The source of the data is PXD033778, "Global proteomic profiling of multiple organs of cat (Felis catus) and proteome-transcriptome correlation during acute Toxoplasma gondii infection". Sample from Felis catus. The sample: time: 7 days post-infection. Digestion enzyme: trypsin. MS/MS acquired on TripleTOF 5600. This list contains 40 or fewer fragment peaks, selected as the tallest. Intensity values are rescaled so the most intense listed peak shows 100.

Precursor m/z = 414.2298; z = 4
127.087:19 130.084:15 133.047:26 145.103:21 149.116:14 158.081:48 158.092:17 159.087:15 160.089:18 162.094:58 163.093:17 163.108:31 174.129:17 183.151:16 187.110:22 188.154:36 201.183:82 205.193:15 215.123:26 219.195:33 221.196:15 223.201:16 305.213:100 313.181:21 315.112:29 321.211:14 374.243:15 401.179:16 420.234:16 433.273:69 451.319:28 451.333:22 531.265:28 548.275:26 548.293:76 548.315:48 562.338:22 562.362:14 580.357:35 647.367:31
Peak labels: 451.32 = y1+ | 580.36 = y2+ | 433.27 = b1+ | 548.29 = b2+ | 647.37 = b3+ | 531.27 = b2-NH3+ | 315.11 = int. C(cam)GP | 305.21 = cleaved tag
Likeliest peptide: (itraq8)-QDVC(cam)GPLEK(itraq8)
Match probability: 0.99
Runners-up: none close
Modified residues: an iTRAQ 8-plex tag on the N-terminus, carbamidomethylation on C4 and an iTRAQ 8-plex tag on K9
Elemental formula: C57[13C]14H120N18[15N]2O22S
Monoisotopic mass: 1652.9017 Da
Error: -7.0 ppm
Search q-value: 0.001
Measured neutral mass: 1652.890 Da
Order taken from the database: C4-L7